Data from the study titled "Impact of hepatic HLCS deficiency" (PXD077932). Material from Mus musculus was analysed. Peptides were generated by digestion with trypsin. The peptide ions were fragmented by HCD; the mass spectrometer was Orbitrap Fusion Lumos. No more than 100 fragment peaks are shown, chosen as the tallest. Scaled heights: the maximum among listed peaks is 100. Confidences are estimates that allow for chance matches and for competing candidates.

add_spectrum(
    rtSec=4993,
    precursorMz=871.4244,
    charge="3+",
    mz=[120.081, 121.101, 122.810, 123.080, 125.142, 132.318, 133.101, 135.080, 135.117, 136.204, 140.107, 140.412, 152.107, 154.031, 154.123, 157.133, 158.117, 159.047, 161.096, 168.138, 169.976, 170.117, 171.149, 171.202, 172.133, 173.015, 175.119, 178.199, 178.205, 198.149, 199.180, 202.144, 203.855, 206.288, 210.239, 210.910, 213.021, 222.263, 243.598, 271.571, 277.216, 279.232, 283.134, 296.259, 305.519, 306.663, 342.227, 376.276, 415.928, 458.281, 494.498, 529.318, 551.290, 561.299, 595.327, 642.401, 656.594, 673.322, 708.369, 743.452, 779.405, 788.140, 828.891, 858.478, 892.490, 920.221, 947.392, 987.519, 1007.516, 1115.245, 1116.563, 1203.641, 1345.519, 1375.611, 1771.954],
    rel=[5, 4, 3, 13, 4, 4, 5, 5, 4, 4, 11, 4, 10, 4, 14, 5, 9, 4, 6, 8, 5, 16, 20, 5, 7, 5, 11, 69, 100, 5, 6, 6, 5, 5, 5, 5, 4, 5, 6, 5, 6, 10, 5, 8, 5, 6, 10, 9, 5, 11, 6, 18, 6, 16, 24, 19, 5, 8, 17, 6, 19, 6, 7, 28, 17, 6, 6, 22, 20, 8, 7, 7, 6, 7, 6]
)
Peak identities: 858.478 b6, 987.519 b7, 1007.516 y9, 779.405 y7, 642.401 b4, 529.318 b3, 708.369 y6, 892.490 y8, 561.299 y5, 458.281 b2, 175.119 y1, 1203.641 y11-CH4SO, 1116.563 b8, 743.452 b5, 120.081 imm(F)
Best match: [TMT6plex]-LDAITDEENDM[Oxidation]LDLAFGLTDR
Estimated confidence: very strong
Formula: C108[13C]4H179N26[15N]O42S
Cleavages seen: 13 of 20
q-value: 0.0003
Organism: Mus musculus
Measured neutral mass: 2611.251 Da